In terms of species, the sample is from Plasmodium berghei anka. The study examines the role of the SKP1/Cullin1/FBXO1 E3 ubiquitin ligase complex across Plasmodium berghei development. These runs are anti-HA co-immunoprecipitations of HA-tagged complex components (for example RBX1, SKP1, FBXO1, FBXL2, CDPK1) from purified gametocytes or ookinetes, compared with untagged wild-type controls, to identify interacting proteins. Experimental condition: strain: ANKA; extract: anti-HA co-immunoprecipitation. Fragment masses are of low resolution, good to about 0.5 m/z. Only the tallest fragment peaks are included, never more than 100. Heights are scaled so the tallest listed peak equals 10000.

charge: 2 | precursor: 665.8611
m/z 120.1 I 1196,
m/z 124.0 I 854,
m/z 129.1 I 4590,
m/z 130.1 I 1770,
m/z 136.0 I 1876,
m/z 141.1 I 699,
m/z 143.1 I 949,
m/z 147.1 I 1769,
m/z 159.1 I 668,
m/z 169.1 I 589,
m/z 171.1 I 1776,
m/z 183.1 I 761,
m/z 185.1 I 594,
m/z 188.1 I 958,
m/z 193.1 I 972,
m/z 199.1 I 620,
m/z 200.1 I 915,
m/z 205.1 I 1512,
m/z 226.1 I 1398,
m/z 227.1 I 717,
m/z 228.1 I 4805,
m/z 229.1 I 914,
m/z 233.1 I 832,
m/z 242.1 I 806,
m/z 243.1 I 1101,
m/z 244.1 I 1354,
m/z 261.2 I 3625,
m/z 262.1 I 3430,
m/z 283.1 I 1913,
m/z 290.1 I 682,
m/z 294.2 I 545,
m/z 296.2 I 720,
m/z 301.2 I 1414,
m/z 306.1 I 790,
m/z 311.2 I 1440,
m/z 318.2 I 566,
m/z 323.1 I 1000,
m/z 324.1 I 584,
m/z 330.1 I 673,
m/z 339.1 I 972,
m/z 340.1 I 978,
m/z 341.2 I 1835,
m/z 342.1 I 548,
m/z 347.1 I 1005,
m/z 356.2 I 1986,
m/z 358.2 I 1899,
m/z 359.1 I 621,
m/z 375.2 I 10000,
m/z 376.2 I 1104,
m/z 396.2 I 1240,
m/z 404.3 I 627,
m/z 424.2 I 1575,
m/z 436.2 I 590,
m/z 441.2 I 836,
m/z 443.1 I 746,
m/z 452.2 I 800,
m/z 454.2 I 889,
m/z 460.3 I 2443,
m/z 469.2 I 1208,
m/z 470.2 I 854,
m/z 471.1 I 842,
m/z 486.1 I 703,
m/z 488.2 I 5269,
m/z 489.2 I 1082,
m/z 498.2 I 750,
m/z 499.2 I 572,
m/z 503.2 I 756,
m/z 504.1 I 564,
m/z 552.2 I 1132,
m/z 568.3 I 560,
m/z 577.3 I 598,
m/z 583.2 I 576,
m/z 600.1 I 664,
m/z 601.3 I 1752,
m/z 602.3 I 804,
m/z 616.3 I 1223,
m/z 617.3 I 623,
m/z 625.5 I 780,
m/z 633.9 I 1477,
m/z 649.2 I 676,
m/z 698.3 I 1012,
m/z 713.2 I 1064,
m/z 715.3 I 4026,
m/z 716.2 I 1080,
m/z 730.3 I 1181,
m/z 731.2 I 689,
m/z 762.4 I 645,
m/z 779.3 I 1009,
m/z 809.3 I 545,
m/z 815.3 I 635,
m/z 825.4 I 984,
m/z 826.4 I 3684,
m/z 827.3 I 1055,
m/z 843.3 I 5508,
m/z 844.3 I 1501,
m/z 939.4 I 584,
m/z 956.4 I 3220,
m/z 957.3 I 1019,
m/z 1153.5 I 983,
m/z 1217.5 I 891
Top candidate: LGGM(ox)IQNIINNK - 99%
Mods: oxidation on M4
Calculated monoisotopic mass: 1329.7075 Da
Error: +0.1 ppm
Explained intensity: 52%
Order taken from the database: M4-Q6, I8-N10
Peak assignments: 147.1: y1 | 261.2: y2 | 601.3: y5 | 715.3: y6 | 552.2: y9++ | 1217.5: y11 | 171.1: b2 | 228.1: b3 | 616.3: b6 | 730.3: b7 | 129.1: y1-H2O | 243.1: y2-H2O | 244.1: y2-NH3 | 583.2: y5-H2O | 698.3: y6-NH3 | 713.2: b7-NH3 | 825.4: b8-H2O | 143.1: a2 | 200.1: a3 | 347.1: a4 | 460.3: a5 | 815.3: a8 | 358.2: y3-NH3 or y6++ | 375.2: y3 or b4 | 488.2: y4 or b5 | 826.4: b8-NH3 or y7-NH3 | 843.3: y7 or b8 | 956.4: y8 or b9 | 602.3: y5 isotope | 617.3: b6 isotope | 716.2: y6 isotope | 731.2: b7 isotope